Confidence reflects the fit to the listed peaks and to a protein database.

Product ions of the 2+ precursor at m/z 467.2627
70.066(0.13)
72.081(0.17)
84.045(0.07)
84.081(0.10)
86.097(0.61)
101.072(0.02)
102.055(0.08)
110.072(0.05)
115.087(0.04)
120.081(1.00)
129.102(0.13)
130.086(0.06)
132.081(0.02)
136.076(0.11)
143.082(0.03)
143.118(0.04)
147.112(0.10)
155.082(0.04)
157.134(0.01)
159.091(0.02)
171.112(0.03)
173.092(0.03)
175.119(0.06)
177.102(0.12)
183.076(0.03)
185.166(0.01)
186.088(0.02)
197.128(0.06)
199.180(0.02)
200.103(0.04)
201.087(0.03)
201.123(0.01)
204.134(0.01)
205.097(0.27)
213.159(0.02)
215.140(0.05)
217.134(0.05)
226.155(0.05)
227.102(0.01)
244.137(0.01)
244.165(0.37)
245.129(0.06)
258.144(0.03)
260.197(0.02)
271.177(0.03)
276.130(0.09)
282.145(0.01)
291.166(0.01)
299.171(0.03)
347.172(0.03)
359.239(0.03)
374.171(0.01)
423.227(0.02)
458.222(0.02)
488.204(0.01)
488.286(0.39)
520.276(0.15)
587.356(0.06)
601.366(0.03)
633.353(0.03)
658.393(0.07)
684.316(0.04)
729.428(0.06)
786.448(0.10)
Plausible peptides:
* FGAAVPFPK (high)
PTMs: none | Molecular formula: C47H68N10O10 | Mass error: -1.2 ppm | Share of listed intensity explained: 67% | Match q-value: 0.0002 | From protein: 3-hydroxyacyl-CoA dehydrogenase type II (Short-chain type dehydrogenase/reductase) (FRAAL3518, Q0RJZ9) | Species: Frankia alni | Measured neutral mass: 932.511 Da | Order taken from the database: P6-F7
Fragment matches:
70.066(0.13) (immonium P)
72.081(0.17) (immonium V)
84.045(0.07) (?)
84.081(0.10) (immonium K-NH3)
86.097(0.61) (?)
101.072(0.02) (?)
102.055(0.08) (?)
110.072(0.05) (?)
115.087(0.04) (AA-CO internal)
120.081(1.00) (immonium F)
129.102(0.13) (y1-H2O)
130.086(0.06) (y1-NH3)
132.081(0.02) (?)
136.076(0.11) (?)
143.082(0.03) (AA internal)
143.118(0.04) (AV-CO internal)
147.112(0.10) (y1)
155.082(0.04) (?)
157.134(0.01) (?)
159.091(0.02) (?)
171.112(0.03) (AV internal)
173.092(0.03) (?)
175.119(0.06) (?)
177.102(0.12) (a2)
183.076(0.03) (?)
185.166(0.01) (?)
186.088(0.02) (?)
197.128(0.06) (VP internal)
199.180(0.02) (?)
200.103(0.04) (GAA internal)
201.087(0.03) (?)
201.123(0.01) (?)
204.134(0.01) (?)
205.097(0.27) (b2)
213.159(0.02) (?)
215.140(0.05) (?)
217.134(0.05) (PF-CO internal)
226.155(0.05) (y2-H2O)
227.102(0.01) (?)
244.137(0.01) (?)
244.165(0.37) (y2)
245.129(0.06) (PF internal)
258.144(0.03) (?)
260.197(0.02) (?)
271.177(0.03) (?)
276.130(0.09) (b3)
282.145(0.01) (?)
291.166(0.01) (?)
299.171(0.03) (GAAV internal)
347.172(0.03) (b4)
359.239(0.03) (?)
374.171(0.01) (?)
423.227(0.02) (?)
458.222(0.02) (?)
488.204(0.01) (?)
488.286(0.39) (y4)
520.276(0.15) (?)
587.356(0.06) (y5)
601.366(0.03) (?)
633.353(0.03) (?)
658.393(0.07) (y6)
684.316(0.04) (?)
729.428(0.06) (y7)
786.448(0.10) (y8)

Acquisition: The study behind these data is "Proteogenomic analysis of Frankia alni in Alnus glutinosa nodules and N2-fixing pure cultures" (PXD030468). Biological source: Frankia alni. Peptides were produced with trypsin as the protease. The instrument used was Q Exactive HF.